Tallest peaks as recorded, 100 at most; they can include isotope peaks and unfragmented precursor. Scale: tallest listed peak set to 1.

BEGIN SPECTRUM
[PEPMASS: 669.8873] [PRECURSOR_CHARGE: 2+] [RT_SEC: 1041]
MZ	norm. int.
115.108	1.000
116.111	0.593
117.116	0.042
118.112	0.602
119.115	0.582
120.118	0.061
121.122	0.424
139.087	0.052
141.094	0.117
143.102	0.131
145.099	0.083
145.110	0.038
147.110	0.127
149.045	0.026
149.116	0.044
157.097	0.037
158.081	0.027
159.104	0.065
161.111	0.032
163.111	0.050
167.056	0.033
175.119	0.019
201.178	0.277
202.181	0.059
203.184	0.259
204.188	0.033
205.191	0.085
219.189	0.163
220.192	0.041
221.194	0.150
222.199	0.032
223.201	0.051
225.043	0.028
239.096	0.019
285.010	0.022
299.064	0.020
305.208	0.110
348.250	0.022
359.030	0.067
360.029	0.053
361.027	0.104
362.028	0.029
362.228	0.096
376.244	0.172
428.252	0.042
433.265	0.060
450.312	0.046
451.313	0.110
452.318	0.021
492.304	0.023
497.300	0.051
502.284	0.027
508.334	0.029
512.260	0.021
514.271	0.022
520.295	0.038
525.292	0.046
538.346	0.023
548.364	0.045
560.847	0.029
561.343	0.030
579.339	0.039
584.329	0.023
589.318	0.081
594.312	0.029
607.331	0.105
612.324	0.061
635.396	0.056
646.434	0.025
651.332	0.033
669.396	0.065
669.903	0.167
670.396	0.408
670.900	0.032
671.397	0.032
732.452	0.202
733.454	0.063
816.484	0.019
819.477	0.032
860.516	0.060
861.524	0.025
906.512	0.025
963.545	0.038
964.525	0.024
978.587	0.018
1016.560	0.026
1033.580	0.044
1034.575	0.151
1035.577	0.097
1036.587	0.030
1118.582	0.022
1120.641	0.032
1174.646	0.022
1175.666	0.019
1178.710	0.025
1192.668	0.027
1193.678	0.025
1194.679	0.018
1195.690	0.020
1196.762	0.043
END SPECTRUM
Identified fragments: y1 = 451.31 | y2 = 538.35 | y3 = 635.40 | y4 = 732.45 | y5 = 819.48 | y6 = 906.51 | y7 = 963.55 | b1 = 376.24 | b2 = 433.27 | b3 = 520.30 | b4 = 607.33 | b3-H2O = 502.28 | b4-H2O = 589.32 | a1 = 348.25 | a3 = 492.30 | intact tag = 305.21 | tag reporter = 115.11 | tag reporter = 116.11 | tag reporter = 117.12 | tag reporter = 118.11 | tag reporter = 119.12 | tag reporter = 120.12 | tag reporter = 121.12 | y1 iso1 = 452.32 | y4 iso1 = 733.45
ID: [iTRAQ8plex]-AGSSPPSK[iTRAQ8plex]
Posterior probability: 0.99
Other possibilities: none close
PTMs: an iTRAQ 8-plex tag on the N-terminus and an iTRAQ 8-plex tag on K8 | Elemental formula: C44[13C]14H99N15[15N]2O18 | Intensity explained: 50% | Order taken from the database: none

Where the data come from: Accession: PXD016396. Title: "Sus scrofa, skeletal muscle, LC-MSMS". The sample is from Sus scrofa domesticus. Recorded for this sample: run type: fraction series; strain: Duroc x Landrace x Large White crossbred; material: longissimus dorsi skeletal muscle; multiplexed diets: control (1.31% lysine), lysine deficiency (0.83% lysine), lysine rescue, pooled reference; fraction: 10. Peptides were produced with trypsin as the protease. Mass spectrometer: Orbitrap Fusion. Fragmentation method: HCD.